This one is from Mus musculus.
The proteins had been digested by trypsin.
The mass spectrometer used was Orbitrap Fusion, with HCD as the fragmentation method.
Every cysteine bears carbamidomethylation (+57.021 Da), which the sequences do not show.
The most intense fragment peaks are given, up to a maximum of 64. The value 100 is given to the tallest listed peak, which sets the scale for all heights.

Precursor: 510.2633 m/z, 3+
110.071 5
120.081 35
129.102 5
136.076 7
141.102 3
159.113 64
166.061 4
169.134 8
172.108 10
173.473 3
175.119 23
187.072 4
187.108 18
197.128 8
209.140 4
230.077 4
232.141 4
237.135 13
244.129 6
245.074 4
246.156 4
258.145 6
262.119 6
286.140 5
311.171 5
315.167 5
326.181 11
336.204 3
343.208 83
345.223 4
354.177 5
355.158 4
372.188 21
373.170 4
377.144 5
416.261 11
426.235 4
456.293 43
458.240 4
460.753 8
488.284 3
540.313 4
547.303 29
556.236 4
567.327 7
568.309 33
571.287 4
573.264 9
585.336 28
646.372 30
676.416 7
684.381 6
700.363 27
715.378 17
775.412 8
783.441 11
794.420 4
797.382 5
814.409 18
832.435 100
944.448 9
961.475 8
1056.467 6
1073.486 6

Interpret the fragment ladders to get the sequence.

Precursor (3+) at m/z 510.2633: neutral mass 1527.768 Da.

For the y series, read from the C-terminus and start from water plus a proton (19.018):
y1 175.119: +156.101 = R
y2 246.156: +71.037 = A
y3 343.208: +97.052 = P
y4 456.293: +113.085 = L/I
y5 585.336: +129.043 = E
y6 700.363: +115.027 = D
y7 814.409: +114.046 = N
y8 961.475: +147.066 = F
Gap from the last y ion to MH+: 567.30 = a gap that this step does not resolve

With a proton (1.007) as the starting point, the b ladder from the N-terminus reads:
b? 372.188: +371.181 = a gap that this step does not resolve
b? 568.309: +196.121 = tentatively P + V, order unknown
b? 715.378: +147.069 = F
b? 944.448: +229.070 = tentatively D + N, order unknown
b? 1073.486: +129.038 = E

That gives <gap 371.181><gap 196.121>FNDELPAR; these steps do not settle the rest. L is written for L/I.

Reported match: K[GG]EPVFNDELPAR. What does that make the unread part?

Gap 371.181 -> K[GG]E (371.180)
Gap 196.121 -> PV (196.121)
Total: 1527.768 Da calculated, 1527.768 Da from the precursor.

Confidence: 99%
Assigned peaks: y1 (175.119), y2 (246.156), y3 (343.208), y3 2+ (172.108), y4 (456.293), y5 (585.336), y6 (700.363), y7 (814.409), y8 (961.475), b2 (372.188), b4 (568.309), b5 (715.378), b7 (944.448), b8 (1073.486), y3-NH3 (326.181), y5-H2O (567.327), y7-NH3 (797.382), b2-H2O (354.177), b2-NH3 (355.158), b8-NH3 (1056.467), a4 (540.313), internal-PV-CO (169.134), internal-PV (197.128), internal-ND (230.077), internal-FN (262.119), internal-FND (377.144), internal-PVFN (458.240), internal-PVFND (573.264), immonium F (120.081)